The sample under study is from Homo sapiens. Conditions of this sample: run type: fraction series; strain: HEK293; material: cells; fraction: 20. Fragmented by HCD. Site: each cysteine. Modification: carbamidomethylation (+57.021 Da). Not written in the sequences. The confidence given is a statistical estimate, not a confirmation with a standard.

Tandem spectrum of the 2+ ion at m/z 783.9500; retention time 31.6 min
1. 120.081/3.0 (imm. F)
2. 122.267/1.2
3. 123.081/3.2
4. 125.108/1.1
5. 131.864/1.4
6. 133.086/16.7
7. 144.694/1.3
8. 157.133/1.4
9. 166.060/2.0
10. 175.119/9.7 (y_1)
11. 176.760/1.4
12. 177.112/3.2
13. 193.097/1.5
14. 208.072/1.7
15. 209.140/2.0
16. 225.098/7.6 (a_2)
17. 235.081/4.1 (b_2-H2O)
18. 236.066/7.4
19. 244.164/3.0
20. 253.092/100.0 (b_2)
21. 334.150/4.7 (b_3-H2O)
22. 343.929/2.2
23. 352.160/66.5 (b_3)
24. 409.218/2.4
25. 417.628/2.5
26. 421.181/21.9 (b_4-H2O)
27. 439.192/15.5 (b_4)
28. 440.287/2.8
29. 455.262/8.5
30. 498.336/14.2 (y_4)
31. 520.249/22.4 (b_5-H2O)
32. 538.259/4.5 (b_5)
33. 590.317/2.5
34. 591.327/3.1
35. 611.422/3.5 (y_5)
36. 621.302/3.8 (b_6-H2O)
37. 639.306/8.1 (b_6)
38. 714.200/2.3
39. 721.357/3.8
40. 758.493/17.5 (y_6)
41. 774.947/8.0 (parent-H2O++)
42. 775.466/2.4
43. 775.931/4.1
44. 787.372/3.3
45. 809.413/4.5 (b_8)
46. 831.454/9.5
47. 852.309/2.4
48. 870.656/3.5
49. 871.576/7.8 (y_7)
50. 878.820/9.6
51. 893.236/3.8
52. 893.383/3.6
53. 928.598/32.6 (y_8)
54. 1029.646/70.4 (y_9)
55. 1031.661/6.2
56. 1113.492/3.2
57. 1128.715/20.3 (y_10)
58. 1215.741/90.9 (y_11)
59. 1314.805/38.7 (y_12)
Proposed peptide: DHVSVTGIFLPILR
Certainty: almost certain
Modifications: none; Molecular formula: C73H119N19O19; Calculated monoisotopic mass: 1565.8930 Da; Matched intensity: 82%; Bond coverage: 10 of 13; Observed mass: 1565.885 Da; Residues the ladder does not order: D1-H2, P11-L13